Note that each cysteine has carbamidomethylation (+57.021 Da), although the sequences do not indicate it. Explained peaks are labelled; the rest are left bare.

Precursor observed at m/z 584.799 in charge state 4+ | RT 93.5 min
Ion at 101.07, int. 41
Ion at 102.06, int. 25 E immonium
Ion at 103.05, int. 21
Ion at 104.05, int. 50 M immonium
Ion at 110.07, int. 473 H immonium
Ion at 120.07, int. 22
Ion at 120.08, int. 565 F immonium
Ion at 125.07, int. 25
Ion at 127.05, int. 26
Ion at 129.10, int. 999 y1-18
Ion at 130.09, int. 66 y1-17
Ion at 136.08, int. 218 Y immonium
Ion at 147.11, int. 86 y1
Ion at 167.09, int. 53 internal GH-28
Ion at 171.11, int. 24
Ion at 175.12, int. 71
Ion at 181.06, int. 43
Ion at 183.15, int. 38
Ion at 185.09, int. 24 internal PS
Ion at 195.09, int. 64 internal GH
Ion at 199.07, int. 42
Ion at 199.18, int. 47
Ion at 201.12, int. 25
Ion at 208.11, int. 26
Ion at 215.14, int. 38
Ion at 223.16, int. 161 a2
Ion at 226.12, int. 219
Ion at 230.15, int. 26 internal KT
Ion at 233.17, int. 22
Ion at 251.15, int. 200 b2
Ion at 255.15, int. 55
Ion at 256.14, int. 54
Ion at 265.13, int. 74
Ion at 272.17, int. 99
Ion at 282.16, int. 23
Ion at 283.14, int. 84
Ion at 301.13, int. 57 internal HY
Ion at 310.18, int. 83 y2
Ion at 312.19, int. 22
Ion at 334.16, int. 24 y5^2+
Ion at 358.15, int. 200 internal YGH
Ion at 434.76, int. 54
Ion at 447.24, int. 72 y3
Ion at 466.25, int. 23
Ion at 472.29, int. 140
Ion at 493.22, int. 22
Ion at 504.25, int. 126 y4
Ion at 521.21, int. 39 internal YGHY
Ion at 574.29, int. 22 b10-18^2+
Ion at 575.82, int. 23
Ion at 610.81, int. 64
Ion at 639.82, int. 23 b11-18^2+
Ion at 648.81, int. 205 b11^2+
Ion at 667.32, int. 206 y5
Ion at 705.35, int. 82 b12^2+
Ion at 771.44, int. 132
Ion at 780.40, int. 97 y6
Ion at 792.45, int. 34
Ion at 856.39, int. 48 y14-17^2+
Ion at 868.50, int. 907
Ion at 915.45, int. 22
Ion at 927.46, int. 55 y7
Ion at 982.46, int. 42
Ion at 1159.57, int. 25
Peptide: HLKTKPSDEEMLFIYGHYK
Confidence: secure, 99%
Modified residues: none; Molecular formula: C108H162N26O30S; Calculated monoisotopic mass: 2335.1671 Da; Share of listed intensity explained: 62%; Backbone bonds with an ion: 9 of 18; Source protein: Acyl-CoA-binding protein (DBI, P07108); Measured neutral mass: 2335.167 Da; Order taken from the database: H1-L2, K3-M11

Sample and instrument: Sample species: Homo sapiens. Conditions of this sample: material: peripheral blood mononuclear cells; treatment: inflammatory stimulation; extract: cytoplasmic protein fraction; method: Q Exactive, shotgun LC-MS/MS. The digest was prepared with trypsin. These are HCD spectra.